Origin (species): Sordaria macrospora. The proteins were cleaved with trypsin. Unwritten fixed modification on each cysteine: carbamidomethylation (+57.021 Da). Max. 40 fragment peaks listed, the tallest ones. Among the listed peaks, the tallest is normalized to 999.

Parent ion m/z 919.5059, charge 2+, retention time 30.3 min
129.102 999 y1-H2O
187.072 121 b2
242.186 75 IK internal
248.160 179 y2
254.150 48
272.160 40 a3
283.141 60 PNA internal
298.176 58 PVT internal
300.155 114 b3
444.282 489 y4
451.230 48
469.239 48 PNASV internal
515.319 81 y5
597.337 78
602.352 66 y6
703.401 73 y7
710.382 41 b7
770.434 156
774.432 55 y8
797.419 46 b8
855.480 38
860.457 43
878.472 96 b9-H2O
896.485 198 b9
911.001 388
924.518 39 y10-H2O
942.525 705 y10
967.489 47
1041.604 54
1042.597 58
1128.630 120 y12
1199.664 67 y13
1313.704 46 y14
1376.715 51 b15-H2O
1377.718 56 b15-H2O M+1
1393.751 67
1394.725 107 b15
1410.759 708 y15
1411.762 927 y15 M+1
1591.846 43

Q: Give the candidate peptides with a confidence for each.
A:
- EGIKPNASVPAATSAPVTK	secure

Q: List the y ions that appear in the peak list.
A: y2, y4, y5, y6, y7, y8, y10, y12, y13, y14 and y15.

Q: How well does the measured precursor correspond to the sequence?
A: With a calculated m/z of 919.5045, the error comes to +1.5 ppm.

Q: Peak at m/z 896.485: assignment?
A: The ion b9 accounts for m/z 896.485: the first 9 residues (EGIKPNASV), charge 1+.